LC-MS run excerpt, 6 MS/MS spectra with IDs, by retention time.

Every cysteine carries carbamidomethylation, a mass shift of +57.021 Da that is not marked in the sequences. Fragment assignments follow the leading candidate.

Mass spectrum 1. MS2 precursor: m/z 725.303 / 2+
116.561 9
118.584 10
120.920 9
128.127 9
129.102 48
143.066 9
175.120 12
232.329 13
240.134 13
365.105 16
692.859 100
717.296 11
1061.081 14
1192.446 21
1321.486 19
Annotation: y1 +R at 175.120, y9 at 1192.446, y10 +E at 1321.486, b2-H2O at 240.134
Sequence: KEEEEEEEENR
Match confidence: 0.90

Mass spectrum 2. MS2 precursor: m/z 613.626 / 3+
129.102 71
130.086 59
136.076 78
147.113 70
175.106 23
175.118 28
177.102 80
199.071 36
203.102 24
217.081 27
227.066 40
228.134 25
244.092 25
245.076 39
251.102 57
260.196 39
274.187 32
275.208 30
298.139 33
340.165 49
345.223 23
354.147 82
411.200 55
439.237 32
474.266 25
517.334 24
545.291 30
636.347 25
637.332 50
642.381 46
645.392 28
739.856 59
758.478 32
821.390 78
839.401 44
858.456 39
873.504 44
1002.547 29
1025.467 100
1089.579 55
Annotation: y1 +K at 147.113, y2 +K at 275.208, y4 +EI at 517.334, y5 +Q at 645.392, y6 +L at 758.478, y7 +D at 873.504, y8 +E at 1002.547, y9 +S at 1089.579, y9++ at 545.291, b2 +ED at 245.076, y1-H2O at 129.102, y1-NH3 at 130.086, y12-NH3++ at 739.856, b2-H2O at 227.066, a2 at 217.081, immonium Y at 136.076
Sequence: EDVQDYSEDLQEIKK
Match confidence: 0.99

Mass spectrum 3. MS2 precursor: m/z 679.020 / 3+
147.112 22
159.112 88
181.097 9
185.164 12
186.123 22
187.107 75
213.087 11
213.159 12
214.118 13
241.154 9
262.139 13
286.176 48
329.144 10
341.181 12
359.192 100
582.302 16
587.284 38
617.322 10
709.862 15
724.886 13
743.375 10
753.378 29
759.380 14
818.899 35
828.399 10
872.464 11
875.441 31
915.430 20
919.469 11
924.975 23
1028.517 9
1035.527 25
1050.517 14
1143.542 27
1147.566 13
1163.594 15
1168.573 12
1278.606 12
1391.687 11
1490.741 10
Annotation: y1 +K at 147.112, y2 +D at 262.139, y3 +P at 359.192, y5 +PM at 587.284, y7 +GV at 743.375, y11 at 1168.573, y13++ +HL at 709.862, y14++ +S at 753.378, y15++ +M at 818.899, y16++ +L at 875.441, y17++ +V at 924.975, b2 +SV at 187.107, b3 +V at 286.176, b14++ at 724.886, y3-H2O at 341.181, a2 at 159.112, int. VL-CO at 185.164, int. PD at 213.087, int. VL at 213.159
Sequence: SVVLMSHLGRPDGVPMPDK
Match confidence: 0.99
Another precursor seems to contribute: NVDLSTFYQNR (2+), giving b2 at 214.118, b3 at 329.144, y6 at 828.399, y7 at 915.430, y8 at 1028.517, y9 at 1143.542

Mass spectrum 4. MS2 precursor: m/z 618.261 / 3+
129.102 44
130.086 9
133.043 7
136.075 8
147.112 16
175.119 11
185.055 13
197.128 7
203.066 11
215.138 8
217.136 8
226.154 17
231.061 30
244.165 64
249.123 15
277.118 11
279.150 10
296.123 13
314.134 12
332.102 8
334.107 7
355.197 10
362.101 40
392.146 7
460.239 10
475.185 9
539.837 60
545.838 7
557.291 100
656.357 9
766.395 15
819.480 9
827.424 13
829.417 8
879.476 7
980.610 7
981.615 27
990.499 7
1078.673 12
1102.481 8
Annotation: y1 +K at 147.112, y2 +P at 244.165, y4 +SE at 460.239, y5 +P at 557.291, y5++ at 279.150, y6 +V at 656.357, y8 +GN at 827.424, y10 +DC at 1102.481, b2 +DD at 231.061, b3 +M at 362.101, b4 +I at 475.185, y1-H2O at 129.102, y1-NH3 at 130.086, y2-H2O at 226.154, y3-H2O at 355.197, a2 at 203.066, a3 at 334.107, int. VP at 197.128, int. FE-CO at 249.123, int. FE at 277.118, int. PSE-H2O at 296.123, int. PSE at 314.134, int. CGN at 332.102, int. FED at 392.146, immonium C(cam) at 133.043
Sequence: DDMIFEDCGNVPSEPK
Match confidence: 0.99

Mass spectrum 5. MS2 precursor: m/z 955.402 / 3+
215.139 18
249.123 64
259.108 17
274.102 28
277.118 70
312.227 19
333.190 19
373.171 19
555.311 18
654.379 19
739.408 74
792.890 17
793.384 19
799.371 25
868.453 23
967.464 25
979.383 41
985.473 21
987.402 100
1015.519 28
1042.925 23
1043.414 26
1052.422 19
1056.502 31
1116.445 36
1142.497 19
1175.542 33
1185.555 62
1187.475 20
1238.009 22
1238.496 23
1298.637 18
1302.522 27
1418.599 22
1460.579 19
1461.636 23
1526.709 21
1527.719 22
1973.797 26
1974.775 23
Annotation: y8 at 979.383, y9 +H at 1116.445, y10 +W at 1302.522, y12 +SA at 1460.579, y17 at 1973.797, y17++ at 987.402, y21++ at 1187.475, y22++ +T at 1238.009, b2 +EF at 277.118, y3-H2O at 373.171, y18-H2O++ at 1042.925, y18-NH3++ at 1043.414, b2-H2O at 259.108, a2 at 249.123, int. IT at 215.139, int. TGD at 274.102
Sequence: EFITGDVEPTDAESAWHSENEEEDK
Match confidence: 0.90

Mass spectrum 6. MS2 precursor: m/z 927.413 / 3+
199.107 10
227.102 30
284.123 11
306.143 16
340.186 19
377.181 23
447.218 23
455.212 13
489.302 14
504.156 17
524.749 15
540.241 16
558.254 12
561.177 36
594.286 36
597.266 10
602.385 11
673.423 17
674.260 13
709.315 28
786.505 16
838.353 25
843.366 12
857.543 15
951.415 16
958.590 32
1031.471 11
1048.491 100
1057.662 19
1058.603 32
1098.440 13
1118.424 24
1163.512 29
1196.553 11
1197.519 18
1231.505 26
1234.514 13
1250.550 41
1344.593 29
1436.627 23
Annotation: y4 at 447.218, y5 +F at 594.286, y6 +D at 709.315, y7 +E at 838.353, y9 +PL at 1048.491, y9++ at 524.749, y10 +D at 1163.512, y11 +S at 1250.550, y12 +W at 1436.627, b2 +EP at 227.102, b5 +PAY at 558.254, b8 +GPM at 843.366, b10 +CD at 1118.424, b11 +I at 1231.505, b12 +L at 1344.593, y9-NH3 at 1031.471, b3-H2O at 306.143, b4-H2O at 377.181, b5-H2O at 540.241, b6-H2O at 597.266, a2 at 199.107, int. PLE at 340.186, int. DPLE at 455.212, int. PMCD at 504.156
Sequence: EPPAYGPMCDILWSDPLEDFGNEK
Match confidence: 0.99

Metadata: The sample is from Mus musculus. Digestion enzyme: trypsin. Peptides were fragmented with HCD and the spectra were recorded on Q Exactive Plus.